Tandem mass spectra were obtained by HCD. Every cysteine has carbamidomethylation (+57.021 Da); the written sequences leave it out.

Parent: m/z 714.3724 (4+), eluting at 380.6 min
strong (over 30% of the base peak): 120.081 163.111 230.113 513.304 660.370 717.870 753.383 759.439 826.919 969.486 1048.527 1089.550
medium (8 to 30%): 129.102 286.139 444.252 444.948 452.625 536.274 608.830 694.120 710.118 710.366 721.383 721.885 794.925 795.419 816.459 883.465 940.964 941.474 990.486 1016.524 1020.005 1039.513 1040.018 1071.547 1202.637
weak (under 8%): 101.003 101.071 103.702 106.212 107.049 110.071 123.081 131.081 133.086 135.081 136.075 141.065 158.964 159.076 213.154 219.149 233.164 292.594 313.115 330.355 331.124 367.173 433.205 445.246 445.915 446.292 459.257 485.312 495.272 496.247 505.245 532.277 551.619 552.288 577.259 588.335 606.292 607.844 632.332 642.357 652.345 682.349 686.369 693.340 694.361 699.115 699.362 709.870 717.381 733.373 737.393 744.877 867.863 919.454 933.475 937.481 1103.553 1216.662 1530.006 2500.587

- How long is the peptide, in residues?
  The peptide has 26 residues.

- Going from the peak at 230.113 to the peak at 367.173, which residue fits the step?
  A residue mass of 137.059, that of histidine (H), matches the observed gap of 137.060.

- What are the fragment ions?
  230.113 -> y2 +PN, 367.173 -> y3 +H, 495.272 -> y4 +K, 632.332 -> y5 +H, 733.373 -> y6 +T, 919.454 -> y7 +W, 990.486 -> y8 +A, 1103.553 -> y9 +L, 552.288 -> y9++, 1216.662 -> y10 +L, 608.830 -> y10++, 682.349 -> y11++ +M[Oxidation], 717.870 -> y12++ +A, 753.383 -> y13++ +A, 826.919 -> y14++ +F, 551.619 -> y14+++, 883.465 -> y15++ +L, 940.964 -> y16++ +D, 969.486 -> y17++ +G, 1020.005 -> y18++ +T, 1048.527 -> y19++ +G, 699.362 -> y19+++, 513.304 -> b5, 660.370 -> b6 +F, 759.439 -> b7 +V, 816.459 -> b8 +G, 459.257 -> b9++ +T, 1089.550 -> b11 +GD, 1202.637 -> b12 +L, 721.383 -> y13-CH4SO++, 744.877 -> y13-NH3++, 794.925 -> y14-CH4SO++, 937.481 -> y17-CH4SO++, 1016.524 -> y19-CH4SO++, 1039.513 -> y19-H2O++, 1040.018 -> y19-NH3++, 642.357 -> b6-H2O, 1071.547 -> b11-H2O, 536.274 -> b11-H2O++, 737.393 -> b15-H2O++, 709.870 -> precursor-H2O++++, 710.118 -> precursor-NH3++++, 131.081 -> GT-CO internal, 141.065 -> GT-H2O internal, 159.076 -> GT internal, 286.139 -> VDA internal, 331.124 -> GTGD internal, 433.205 -> DAVF internal, 445.246 -> AM[Oxidation]LL internal, 110.071 -> immonium H, 120.081 -> immonium F, 710.366 -> precursor-NH3++++ M+1, 721.885 -> y13-CH4SO++ M+1, 941.474 -> y16++ M+1

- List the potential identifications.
  KVDAVFVGTGDLFAAM[Oxidation]LLAWTHKHPN 99%

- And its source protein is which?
  Pyridoxal kinase (PDXK, O00764), residues 225 to 250.